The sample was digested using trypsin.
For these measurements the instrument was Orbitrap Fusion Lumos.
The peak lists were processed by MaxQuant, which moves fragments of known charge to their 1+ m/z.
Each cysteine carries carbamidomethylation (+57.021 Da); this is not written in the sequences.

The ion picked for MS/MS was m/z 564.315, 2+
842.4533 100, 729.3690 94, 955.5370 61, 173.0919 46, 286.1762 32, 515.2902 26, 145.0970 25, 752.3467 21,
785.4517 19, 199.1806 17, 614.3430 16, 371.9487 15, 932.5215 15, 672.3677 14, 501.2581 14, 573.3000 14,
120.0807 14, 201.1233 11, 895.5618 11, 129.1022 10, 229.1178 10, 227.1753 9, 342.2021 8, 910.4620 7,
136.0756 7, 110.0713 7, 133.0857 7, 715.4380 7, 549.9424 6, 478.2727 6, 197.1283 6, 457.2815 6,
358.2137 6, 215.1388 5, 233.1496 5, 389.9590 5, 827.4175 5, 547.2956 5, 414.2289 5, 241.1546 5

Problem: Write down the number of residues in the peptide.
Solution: Length: 10 residues.

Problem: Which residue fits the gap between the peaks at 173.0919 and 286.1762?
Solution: The residue matching the gap of 113.0843 is leucine or isoleucine (L/I), residue mass 113.0841.

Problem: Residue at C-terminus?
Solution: Lysine (K)

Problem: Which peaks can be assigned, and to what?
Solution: 414.2289 = y3 +CVK(+8.01); 501.2581 = y4 +S; 614.3430 = y5 +I; 729.3690 = y6 +D; 842.4533 = y7 +L; 955.5370 = y8 +L; 478.2727 = y8^2+; 173.0919 = b2 +TA; 286.1762 = b3 +L; 145.0970 = a2; 199.1806 = internal LL-CO; 201.1233 = internal IS; 227.1753 = internal LL; 229.1178 = internal LD; 342.2021 = internal LLD

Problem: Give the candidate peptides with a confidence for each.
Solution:
1. TALLDISCVK(+8.01) (almost certain)

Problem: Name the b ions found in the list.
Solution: b2 and b3.

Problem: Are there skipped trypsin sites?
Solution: Missed cleavages: none.

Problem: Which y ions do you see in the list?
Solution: y3, y4, y5, y6, y7 and y8.

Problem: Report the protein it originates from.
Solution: Long-chain-fatty-acid--CoA ligase 4 (ACSL4, O60488), residues 214 to 223.